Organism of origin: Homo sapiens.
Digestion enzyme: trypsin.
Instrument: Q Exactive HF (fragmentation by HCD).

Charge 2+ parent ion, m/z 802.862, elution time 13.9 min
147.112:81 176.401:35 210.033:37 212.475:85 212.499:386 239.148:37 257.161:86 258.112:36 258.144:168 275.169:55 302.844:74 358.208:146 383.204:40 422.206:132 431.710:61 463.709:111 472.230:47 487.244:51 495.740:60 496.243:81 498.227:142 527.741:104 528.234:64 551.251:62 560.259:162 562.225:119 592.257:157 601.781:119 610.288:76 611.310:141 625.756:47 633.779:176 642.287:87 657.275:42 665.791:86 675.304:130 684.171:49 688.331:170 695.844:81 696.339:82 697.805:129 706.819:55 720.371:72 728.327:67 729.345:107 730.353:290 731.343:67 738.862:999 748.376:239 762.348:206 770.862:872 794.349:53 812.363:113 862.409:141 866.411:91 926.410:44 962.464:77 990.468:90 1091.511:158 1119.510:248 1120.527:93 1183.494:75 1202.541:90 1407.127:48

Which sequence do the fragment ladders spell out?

A neutral mass of 1603.709 Da follows from the precursor at m/z 802.862 with charge 2+.

The y series goes from the C-terminus, and its starting value is water plus a proton (19.018):
y1 147.112: +128.094 = K
y2 275.169: +128.057 = Q
y3 422.206: +147.037 = M(+15.99)
y4 551.251: +129.045 = E
Between the last y ion and the whole peptide (MH+): 1053.47 = an unresolved gap

b ladder (N-terminus first), start = proton (1.007):
b 562.225: +561.218 = an unresolved gap
b 675.304: +113.079 = L/I
b 812.363: +137.059 = H
b 926.410: +114.047 = N
b 1183.494: +257.084 = a gap consistent with E + Q
The last b ion falls 403.21 short of MH+ minus water, which corresponds to an unresolved gap

Joining the ladders at b 926.410 and y 551.251: 128.06 = Q

Together the steps give <561.218>LHNQEM(+15.99)QK, with each open stretch written as its mass. I and L are not distinguished.

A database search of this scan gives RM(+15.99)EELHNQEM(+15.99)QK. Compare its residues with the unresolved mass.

Gap 561.218 -> RM(+15.99)EE (561.222)
The peptide's calculated mass is 1603.708 Da.

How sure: 0.99
Peaks accounted for: y1 = 147.112 | y2 = 275.169 | y3 = 422.206 | y4 = 551.251 | b4 = 562.225 | b5 = 675.304 | b6 = 812.363 | b7 = 926.410 | b7++ = 463.709 | b8++ = 527.741 | b9 = 1183.494 | b9++ = 592.257 | y2-H2O = 257.161 | y2-NH3 = 258.144 | y3-CH4SO = 358.208 | y6-CH4SO = 729.345 | y7-CH4SO = 866.411 | y10-H2O++ = 642.287 | b4-CH4SO = 498.227 | b5-CH4SO = 611.310 | b7-CH4SO = 862.409 | b8-CH4SO = 990.468 | b9-CH4SO = 1119.510 | b10-NH3++ = 657.275 | precursor-CH4SO++ = 770.862 | precursor-NH3++ = 794.349